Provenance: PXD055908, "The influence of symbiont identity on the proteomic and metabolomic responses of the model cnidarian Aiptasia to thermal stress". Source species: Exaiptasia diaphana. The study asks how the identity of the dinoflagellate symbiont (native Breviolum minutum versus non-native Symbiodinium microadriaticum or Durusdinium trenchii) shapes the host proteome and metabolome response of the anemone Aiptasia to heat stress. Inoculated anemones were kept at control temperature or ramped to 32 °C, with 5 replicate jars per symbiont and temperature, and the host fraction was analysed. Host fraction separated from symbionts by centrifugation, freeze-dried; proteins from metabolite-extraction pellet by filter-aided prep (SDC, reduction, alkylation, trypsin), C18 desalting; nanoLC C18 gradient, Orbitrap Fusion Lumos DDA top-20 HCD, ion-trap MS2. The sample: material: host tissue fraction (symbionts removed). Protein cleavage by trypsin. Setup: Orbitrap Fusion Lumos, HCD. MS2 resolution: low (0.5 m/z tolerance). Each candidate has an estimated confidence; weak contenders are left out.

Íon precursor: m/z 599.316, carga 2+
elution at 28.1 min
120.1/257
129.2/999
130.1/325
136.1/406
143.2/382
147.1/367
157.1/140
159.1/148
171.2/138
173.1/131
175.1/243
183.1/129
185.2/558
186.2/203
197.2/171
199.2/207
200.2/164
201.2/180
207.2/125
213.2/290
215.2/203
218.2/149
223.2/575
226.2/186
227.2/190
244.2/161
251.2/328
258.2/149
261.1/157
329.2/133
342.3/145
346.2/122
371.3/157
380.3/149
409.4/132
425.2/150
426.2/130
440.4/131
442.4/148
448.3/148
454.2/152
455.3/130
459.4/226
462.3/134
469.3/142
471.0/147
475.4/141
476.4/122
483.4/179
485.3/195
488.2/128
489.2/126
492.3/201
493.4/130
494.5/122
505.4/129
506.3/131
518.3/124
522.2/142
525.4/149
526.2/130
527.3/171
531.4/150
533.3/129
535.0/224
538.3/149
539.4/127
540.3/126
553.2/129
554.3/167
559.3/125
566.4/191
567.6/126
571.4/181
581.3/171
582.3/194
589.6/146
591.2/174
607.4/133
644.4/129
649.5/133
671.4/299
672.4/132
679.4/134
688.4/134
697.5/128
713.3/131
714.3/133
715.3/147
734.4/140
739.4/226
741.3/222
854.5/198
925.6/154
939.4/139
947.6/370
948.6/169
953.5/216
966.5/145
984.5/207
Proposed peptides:
1) HIFEPDLQAK: 99%
Mods: none; Monoisotopic mass: 1196.6190 Da; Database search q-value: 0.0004; Precursor neutral mass: 1196.617 Da; Stretches of unproven order: H1-I2, F3-E4, P5-D6
Assignments:
129.2	y(1)-H2O+
223.2	a(2)+
947.6	y(8)+
147.1	y(1)+
251.2	b(2)+
671.4	y(6)+
120.1	immonium F
739.4	b(6)+
459.4	y(4)+
201.2	y(2)-NH3+
527.3	b(4)+
948.6	y(8)+ isotope
218.2	y(2)+
380.3	b(3)-H2O+
672.4	y(6)+ isotope
346.2	y(3)+